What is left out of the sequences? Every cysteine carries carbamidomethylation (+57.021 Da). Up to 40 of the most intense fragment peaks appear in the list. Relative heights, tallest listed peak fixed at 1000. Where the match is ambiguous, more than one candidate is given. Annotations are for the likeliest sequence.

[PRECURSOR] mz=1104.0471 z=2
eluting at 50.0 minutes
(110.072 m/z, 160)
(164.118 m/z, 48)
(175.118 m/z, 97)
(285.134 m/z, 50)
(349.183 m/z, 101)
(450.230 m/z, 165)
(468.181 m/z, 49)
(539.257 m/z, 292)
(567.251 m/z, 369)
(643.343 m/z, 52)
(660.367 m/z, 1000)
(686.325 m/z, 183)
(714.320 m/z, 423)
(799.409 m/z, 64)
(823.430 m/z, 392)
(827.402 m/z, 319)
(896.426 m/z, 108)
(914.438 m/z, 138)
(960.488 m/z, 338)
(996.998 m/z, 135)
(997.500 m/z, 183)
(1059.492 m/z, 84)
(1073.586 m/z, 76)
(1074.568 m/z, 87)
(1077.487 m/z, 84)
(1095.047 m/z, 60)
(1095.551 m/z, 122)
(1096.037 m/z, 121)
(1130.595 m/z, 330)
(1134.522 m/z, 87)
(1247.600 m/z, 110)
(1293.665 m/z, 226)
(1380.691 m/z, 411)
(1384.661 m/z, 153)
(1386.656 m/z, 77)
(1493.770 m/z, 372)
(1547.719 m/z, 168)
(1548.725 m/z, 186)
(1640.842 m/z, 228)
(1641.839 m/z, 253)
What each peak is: y1 175.118; y3 349.183; y4 450.230; y6 660.367; y7 823.430; y8 960.488; y10 1130.595; y11 1293.665; y12 1380.691; y13 1493.770; y14 1640.842; y18²⁺ 996.998; b6 567.251; b7 714.320; b8 827.402; b9 914.438; b10 1077.487; b10²⁺ 539.257; b11 1134.522; b12 1247.600; b13 1384.661; b14 1547.719; y6-NH3 643.343; b9-H2O 896.426; b10-H2O 1059.492; a7 686.325; a8 799.409; prec-H2O²⁺ 1095.047; internal HF 285.134; Imm-H 110.072; y18²⁺ isotope 997.500; prec-H2O²⁺ isotope 1095.551; b14 isotope 1548.725; y14 isotope 1641.839
Peptide: VDASGHFLSYGLHYPITSSR - very strong, 99%
Protein: A disintegrin and metalloproteinase with thrombospondin motifs 12 (ADAMTS12, P58397)
Protein's organism: Homo sapiens
Observed mass: 2206.080 Da
Residues whose order the peaks leave open: V1-D2, A3-H6, P15-I16

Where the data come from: The sample is from Homo sapiens. Digestion was done with trypsin. Dissociation method: HCD.